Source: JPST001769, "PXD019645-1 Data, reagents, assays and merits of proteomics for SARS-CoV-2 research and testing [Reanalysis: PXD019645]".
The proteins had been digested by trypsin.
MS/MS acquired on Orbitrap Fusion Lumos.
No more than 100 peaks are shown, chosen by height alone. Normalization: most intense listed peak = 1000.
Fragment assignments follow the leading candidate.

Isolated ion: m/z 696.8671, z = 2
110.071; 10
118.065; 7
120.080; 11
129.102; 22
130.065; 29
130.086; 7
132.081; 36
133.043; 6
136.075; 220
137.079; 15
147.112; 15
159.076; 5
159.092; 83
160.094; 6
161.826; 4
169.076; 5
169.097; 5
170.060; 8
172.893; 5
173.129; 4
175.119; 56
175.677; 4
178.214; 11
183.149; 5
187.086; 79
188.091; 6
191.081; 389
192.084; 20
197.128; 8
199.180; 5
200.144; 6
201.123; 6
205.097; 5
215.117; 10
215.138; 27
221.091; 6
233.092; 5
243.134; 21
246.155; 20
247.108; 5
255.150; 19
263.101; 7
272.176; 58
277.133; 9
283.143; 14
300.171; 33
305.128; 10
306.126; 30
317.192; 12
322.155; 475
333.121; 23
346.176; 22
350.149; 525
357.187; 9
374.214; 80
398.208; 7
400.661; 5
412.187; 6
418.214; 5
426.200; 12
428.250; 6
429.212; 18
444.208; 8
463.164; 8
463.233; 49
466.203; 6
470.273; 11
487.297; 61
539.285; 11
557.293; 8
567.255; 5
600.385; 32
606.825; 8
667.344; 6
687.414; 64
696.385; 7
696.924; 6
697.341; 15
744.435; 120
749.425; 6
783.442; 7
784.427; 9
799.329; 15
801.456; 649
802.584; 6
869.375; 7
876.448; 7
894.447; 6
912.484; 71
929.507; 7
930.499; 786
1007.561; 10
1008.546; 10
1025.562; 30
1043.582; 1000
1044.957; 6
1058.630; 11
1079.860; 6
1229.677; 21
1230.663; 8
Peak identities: y1+ = 175.119, y2+ = 246.155, y3+ = 317.192, y4+ = 374.214, y5+ = 487.297, y6+ = 600.385, y7+ = 687.414, y8+ = 744.435, y9+ = 801.456, y10+ = 930.499, y11+ = 1043.582, b2+ = 350.149, b3+ = 463.233, y4-NH3+ = 357.187, y5-NH3+ = 470.273, y9-H2O+ = 783.442, y9-NH3+ = 784.427, y10-H2O+ = 912.484, y12-NH3++ = 606.825, a2+ = 322.155, int SL-CO = 173.129, int SL = 201.123, int LE-CO = 215.138, int LE = 243.134, int WL-CO = 272.176, int WL = 300.171, int WLE = 429.212, Y immonium = 136.075, W immonium = 159.092, Y immonium isotope = 137.079, W immonium isotope = 160.094
Leading candidate: YWLEGGSLLGAAR
Confidence in the match: near certain
Modifications: none
Monoisotopic mass: 1391.7197 Da
Intensity explained: 80%
Cleavages seen: 11 of 12
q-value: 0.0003
Residues whose order the peaks leave open: Y1-W2